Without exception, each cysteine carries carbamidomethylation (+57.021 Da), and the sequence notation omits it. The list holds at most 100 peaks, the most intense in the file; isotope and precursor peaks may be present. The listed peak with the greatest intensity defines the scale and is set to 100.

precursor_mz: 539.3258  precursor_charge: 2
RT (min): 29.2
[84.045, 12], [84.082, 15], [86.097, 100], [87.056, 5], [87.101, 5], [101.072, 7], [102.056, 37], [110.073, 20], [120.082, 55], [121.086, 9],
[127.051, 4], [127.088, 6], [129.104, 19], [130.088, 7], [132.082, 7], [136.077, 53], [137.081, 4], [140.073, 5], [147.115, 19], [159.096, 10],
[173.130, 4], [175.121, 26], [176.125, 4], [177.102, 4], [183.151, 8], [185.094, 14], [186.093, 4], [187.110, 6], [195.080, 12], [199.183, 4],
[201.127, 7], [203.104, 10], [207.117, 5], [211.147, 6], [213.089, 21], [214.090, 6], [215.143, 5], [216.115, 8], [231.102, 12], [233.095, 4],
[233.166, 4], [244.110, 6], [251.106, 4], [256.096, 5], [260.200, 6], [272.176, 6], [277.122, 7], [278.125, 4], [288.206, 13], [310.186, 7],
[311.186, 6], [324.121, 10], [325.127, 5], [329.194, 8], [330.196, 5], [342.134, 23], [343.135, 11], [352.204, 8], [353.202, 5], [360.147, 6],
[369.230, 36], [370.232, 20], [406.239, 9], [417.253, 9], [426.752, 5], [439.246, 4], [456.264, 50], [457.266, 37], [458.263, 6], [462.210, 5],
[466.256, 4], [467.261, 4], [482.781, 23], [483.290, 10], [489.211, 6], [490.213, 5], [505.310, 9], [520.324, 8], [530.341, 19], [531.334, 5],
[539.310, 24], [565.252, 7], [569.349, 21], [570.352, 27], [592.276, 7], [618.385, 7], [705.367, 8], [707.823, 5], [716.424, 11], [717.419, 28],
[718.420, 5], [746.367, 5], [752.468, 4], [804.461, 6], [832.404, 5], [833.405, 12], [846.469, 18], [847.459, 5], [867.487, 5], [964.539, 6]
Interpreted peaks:
* 147.12 = y1+ +K
* 260.20 = y2+ +L
* 752.47 = y6+
* 867.49 = y7+ +D
* 964.54 = y8+ +P
* 482.78 = y8++
* 211.15 = b2+ +IP
* 592.28 = b5+ +DEH
* 705.37 = b6+ +L
* 129.10 = y1-H2O+
* 130.09 = y1-NH3+
* 183.15 = a2+
* 84.05 = E-H2O immonium
* 84.08 = K-NH3 immonium
* 86.10 = L/I immonium
* 102.06 = E immonium
* 110.07 = H immonium
* 87.10 = L/I immonium isotope
Call: IPDEHLILK (moderate, 75%)
Measured neutral mass: 1076.637 Da

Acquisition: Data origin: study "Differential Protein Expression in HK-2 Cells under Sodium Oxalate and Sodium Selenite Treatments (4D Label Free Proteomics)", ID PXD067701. The specimen is from Homo sapiens. The sample: strain: HK-2; material: cells. Protease: trypsin. Instrument used: Q Exactive. Fragmentation used: HCD.